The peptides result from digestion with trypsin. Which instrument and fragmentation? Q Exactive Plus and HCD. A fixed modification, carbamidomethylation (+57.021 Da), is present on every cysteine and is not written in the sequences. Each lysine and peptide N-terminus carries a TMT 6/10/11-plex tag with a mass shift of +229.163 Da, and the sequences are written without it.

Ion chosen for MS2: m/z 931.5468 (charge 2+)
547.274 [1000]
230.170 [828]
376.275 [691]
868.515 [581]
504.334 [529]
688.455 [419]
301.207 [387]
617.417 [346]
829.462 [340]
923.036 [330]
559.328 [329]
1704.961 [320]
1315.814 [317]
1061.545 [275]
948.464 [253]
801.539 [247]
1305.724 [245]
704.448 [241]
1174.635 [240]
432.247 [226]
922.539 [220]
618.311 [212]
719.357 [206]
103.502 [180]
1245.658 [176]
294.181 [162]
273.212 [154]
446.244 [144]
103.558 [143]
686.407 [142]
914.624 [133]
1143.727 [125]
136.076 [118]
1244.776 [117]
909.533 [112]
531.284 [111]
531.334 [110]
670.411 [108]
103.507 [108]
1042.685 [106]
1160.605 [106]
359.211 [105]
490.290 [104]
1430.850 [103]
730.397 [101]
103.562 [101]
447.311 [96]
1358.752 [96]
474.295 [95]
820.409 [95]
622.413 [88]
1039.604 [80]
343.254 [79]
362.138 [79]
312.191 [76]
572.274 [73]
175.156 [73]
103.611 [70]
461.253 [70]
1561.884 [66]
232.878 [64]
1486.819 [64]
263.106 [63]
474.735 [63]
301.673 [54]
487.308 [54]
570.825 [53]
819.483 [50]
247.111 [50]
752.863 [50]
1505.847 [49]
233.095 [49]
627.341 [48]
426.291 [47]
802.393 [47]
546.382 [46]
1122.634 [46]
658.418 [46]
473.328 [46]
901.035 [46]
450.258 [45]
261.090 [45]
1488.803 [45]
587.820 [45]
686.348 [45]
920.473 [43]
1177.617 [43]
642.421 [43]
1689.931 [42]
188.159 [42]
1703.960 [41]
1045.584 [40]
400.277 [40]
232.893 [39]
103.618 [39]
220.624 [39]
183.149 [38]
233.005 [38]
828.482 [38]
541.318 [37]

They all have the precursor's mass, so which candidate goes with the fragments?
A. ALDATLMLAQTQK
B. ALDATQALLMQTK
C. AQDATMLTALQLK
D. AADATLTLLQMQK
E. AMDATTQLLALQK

The answer is E, AMDATTQLLALQK.

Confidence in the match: firm, 99%
Peaks accounted for:
mz,ion
230.170,intact tag
273.212,a1
301.207,b1
376.275,y1
432.247,b2
487.308,y2-NH3
504.334,y2
547.274,b3
617.417,y3
618.311,b4
688.455,y4
719.357,b5
801.539,y5
802.393,b6-H2O
820.409,b6
914.624,y6
920.473,a7
922.539,precursor-H2O^2+
923.036,precursor-NH3^2+
948.464,b7
1042.685,y7
1061.545,b8
1143.727,y8
1174.635,b9
1244.776,y9
1245.658,b10
1315.814,y10
1358.752,b11
1430.850,y11
1486.819,b12
1561.884,y12